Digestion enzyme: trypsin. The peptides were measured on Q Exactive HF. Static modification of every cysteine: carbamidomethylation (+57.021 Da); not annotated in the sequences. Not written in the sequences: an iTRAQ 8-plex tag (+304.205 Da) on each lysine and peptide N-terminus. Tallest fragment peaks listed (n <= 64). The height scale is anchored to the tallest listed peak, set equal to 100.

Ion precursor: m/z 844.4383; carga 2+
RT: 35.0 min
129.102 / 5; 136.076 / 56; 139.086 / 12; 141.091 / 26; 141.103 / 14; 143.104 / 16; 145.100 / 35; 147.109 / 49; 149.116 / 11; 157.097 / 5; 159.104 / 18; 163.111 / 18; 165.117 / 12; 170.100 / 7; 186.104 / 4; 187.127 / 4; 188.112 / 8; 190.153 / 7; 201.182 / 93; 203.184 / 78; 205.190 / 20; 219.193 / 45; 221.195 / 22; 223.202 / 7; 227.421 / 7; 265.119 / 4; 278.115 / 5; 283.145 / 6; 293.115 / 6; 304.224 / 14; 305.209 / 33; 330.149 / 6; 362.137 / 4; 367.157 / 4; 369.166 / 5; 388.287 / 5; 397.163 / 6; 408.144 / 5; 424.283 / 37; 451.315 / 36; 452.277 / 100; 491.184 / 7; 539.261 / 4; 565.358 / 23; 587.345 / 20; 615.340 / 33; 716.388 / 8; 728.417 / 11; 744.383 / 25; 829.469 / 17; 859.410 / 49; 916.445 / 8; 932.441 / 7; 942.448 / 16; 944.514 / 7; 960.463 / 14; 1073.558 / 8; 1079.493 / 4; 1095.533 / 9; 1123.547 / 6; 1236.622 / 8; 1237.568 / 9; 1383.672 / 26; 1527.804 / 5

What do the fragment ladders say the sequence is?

Since the precursor at m/z 844.4383 has charge 2+, its neutral mass is 1686.862 Da.

y ions: C-terminus first, starting mass water plus a proton (19.018):
y1 451.315: +432.297 = K(+304.21)
y2 565.358: +114.043 = N
y3 728.417: +163.059 = Y
y4 829.469: +101.052 = T
y5 944.514: +115.045 = D
y6 1073.558: +129.044 = E
y7 1236.622: +163.064 = Y
From the last y ion to the whole peptide (MH+): 451.25 = F with the terminal +304.21

Series: b; read from: N-terminus; start: a proton (1.007):
b1 452.277: +451.270 = F with the terminal +304.21
b2 615.340: +163.063 = Y
b3 744.383: +129.043 = E
b4 859.410: +115.027 = D
b5 960.463: +101.053 = T
b7 1237.568: +277.105 = a gap consistent with N + Y
From the last b ion to the whole peptide (MH+, less water): 432.29 = K(+304.21)

Result: FYEDTYNK, 1686.871 Da (calculated).

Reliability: 0.99
Ion assignments: 136.076 -> immonium Y, 265.119 -> int(TY), 278.115 -> int(YN), 305.209 -> tag ion, 424.283 -> a1, 451.315 -> y1, 452.277 -> b1, 565.358 -> y2, 587.345 -> a2, 615.340 -> b2, 716.388 -> a3, 728.417 -> y3, 744.383 -> b3, 829.469 -> y4, 859.410 -> b4, 942.448 -> b5-H2O, 944.514 -> y5, 960.463 -> b5, 1073.558 -> y6, 1095.533 -> a6, 1123.547 -> b6, 1236.622 -> y7, 1237.568 -> b7